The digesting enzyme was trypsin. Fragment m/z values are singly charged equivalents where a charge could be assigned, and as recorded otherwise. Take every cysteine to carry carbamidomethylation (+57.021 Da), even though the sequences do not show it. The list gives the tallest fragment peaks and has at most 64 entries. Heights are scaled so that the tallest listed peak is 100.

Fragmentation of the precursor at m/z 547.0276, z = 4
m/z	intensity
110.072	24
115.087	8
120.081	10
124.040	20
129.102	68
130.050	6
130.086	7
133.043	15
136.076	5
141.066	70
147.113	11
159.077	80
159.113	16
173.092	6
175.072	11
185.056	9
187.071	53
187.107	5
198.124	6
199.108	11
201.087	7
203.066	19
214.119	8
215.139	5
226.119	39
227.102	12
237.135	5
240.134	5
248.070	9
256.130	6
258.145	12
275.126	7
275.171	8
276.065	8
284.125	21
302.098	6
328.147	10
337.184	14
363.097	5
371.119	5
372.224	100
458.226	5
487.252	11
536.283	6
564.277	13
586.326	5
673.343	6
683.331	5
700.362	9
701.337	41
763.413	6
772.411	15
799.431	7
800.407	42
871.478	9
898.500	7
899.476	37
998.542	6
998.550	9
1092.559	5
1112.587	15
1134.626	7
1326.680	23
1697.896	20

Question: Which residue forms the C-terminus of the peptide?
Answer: Lysine, i.e. K.

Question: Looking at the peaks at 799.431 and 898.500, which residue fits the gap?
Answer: The peaks are 99.069 apart, matching valine (V) with residue mass 99.068.

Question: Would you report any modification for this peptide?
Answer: No, there is none to report.

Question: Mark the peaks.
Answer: 372.224 = y3+; 159.077 = a2+; 129.102 = y1-H2O+; 187.071 = b2+; 701.337 = internal PETVHH; 110.072 = imm. H; 1697.896 = y15+; 564.277 = internal PETVH; 258.145 = y2-NH3+; 147.113 = y1+; 487.252 = y4+; 700.362 = y6+; 275.171 = y2+; 799.431 = y7+; 898.500 = y8+; 130.086 = y1-NH3+; 1134.626 = y10+; 302.098 = b3+; 683.331 = y6-NH3+; 371.119 = b4-H2O+

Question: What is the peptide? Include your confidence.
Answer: GEDSVPETVHHVVVNVDPQK
Est. probability: 99%
Also possible: n/a

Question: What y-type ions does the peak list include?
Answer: y1, y2, y3, y4, y6, y7, y8, y10 and y15.

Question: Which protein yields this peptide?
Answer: ATP-dependent RNA helicase (SFRICE_006635, A0A2H1W1Y1, Spodoptera frugiperda), residues 429 to 448 (shared; other genes: 1).

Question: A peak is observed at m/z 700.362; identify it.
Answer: The m/z 700.362 peak is y6+, meaning the last 6 residues (NVDPQK), charge 1+.

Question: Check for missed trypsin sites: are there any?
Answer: None present.